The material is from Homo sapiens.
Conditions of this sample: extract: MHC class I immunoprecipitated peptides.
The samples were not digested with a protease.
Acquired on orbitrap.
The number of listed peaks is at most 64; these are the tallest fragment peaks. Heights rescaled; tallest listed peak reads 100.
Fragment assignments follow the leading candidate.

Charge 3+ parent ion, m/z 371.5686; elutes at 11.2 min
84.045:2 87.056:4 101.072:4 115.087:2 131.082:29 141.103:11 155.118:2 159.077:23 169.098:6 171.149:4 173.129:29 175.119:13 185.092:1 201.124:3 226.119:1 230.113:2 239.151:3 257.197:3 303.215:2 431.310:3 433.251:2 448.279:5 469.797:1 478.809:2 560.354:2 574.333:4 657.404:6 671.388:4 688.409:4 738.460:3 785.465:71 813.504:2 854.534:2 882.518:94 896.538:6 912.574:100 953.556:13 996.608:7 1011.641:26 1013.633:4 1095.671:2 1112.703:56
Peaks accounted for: immonium E-H2O at 84.045, a_2 at 173.129, y_1 at 175.119, b_2 at 201.124, y_2 at 303.215, y_3 at 431.310, y_7-NH3++ at 448.279, b_8++ at 469.797, y_4 at 560.354, y_5 at 657.404, y_6 at 813.504, y_7 at 912.574, y_8 at 1011.641
Top candidate: TVVRPEKKR [99%]
Mods: none
Formula: C48H89N17O13
Error: +1.3 ppm
Protein: E3 ubiquitin-protein ligase RNF113A (RNF113A, O15541)
Residues: 52-60
Organism: Homo sapiens
Precursor neutral mass: 1111.684 Da